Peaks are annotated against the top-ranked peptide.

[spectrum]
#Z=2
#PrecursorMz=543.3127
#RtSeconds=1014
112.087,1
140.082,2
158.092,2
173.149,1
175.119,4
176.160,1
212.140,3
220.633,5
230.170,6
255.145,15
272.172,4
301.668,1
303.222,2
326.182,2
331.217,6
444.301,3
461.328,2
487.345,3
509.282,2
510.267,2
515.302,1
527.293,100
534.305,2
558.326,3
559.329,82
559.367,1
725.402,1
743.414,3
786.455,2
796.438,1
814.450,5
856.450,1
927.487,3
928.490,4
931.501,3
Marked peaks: 112.087 imm(R-NH3), 158.092 y1-NH3, 175.119 y1, 230.170 intact tag, 255.145 y2-NH3, 272.172 y2, 303.222 a1, 326.182 y3-NH3, 331.217 b1, 444.301 b2, 509.282 y5-H2O, 510.267 y5-NH3, 527.293 y5, 534.305 precursor-H2O²⁺, 559.329 b3, 725.402 b5-H2O, 743.414 b5, 786.455 a6, 796.438 b6-H2O, 814.450 b6
Putative IDs:
#1 (tmt)-TIDPSAPR, 99%
Modifications: a TMT 6/10/11-plex tag on the N-terminus; Chemical formula: C44[13C]4H81N12[15N]O15; Precursor mass error: +2.7 ppm; Bond coverage: 6 of 7; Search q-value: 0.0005; Source protein: (Fe-S)-binding protein (DQK91_07080, A0A6P1ZIN7); Taxon: Oceanidesulfovibrio marinus; Residues the ladder does not order: P4-S5

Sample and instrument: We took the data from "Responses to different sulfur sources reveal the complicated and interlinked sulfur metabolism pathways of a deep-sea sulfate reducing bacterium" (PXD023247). organism=Oceanidesulfovibrio marinus. Experimental condition: run type: fraction series; strain: CS1; material: cells. Enzyme: trypsin. Spectra from Q Exactive Plus, fragmentation method HCD.